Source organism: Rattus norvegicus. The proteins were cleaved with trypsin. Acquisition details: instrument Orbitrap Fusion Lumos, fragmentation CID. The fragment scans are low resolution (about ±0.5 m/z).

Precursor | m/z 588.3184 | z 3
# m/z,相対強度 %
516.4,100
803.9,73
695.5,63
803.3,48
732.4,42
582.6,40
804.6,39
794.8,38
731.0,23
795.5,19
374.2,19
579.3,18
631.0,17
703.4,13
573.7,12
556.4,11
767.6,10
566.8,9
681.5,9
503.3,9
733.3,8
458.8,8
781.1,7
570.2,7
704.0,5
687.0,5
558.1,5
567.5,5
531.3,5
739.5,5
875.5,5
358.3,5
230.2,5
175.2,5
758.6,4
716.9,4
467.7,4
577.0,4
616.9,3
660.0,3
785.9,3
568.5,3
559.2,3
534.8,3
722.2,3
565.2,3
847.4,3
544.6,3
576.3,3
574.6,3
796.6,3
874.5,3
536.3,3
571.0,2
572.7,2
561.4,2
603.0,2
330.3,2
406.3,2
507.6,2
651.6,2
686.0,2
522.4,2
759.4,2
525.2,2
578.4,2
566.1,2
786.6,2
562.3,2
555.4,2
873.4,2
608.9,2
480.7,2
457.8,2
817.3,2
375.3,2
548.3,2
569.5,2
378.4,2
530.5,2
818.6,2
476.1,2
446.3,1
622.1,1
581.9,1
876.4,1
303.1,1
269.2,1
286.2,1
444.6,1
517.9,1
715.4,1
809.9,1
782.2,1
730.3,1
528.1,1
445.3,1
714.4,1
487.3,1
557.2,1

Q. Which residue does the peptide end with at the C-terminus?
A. Arginine, symbol R.

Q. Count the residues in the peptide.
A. Its length is 11 residues.

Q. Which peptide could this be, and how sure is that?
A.
- [TMT6plex]-QSNK[TMT6plex]DTQEAQR (99%)

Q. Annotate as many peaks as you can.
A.
175.2: y1
374.2: y3
503.3: y4
732.4: y6
847.4: y7
603.0: y8++
660.0: y9++
703.4: y10++
358.3: b1
516.4: b5++
566.8: b6++
631.0: b7++
695.5: b8++
731.0: b9++
794.8: b10++
330.3: a1
531.3: a3
582.6: p-H2O+++
375.3: y3 isotope
733.3: y6 isotope